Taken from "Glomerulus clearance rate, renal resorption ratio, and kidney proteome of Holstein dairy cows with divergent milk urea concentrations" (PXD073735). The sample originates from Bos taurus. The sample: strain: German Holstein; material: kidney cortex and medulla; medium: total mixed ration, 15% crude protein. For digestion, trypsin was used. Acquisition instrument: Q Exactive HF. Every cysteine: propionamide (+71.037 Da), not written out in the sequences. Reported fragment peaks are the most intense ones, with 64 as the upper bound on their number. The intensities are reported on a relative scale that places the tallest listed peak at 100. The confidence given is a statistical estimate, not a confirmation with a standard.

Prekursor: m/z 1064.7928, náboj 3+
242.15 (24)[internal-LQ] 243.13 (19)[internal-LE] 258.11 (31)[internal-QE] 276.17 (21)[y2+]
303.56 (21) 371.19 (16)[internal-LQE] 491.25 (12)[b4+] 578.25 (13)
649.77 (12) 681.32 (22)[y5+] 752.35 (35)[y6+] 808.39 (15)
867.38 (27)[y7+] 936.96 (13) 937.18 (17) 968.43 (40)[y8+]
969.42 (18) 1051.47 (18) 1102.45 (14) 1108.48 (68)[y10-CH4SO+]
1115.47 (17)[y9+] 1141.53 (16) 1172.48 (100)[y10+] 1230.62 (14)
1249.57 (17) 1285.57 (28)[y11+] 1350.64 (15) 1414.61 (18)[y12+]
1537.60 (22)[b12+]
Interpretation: FTLEESYDM[+15.9949]EEFLQELGM[+15.9949]TDAFEETR [very likely, 90%]
Calculated mass: 3191.3475 Da; Bonds covered: 11 of 25; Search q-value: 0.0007; Protein: Serpin B6 (SERPINB6, O02739); Position in protein: 275-300; Measured neutral mass: 3191.357 Da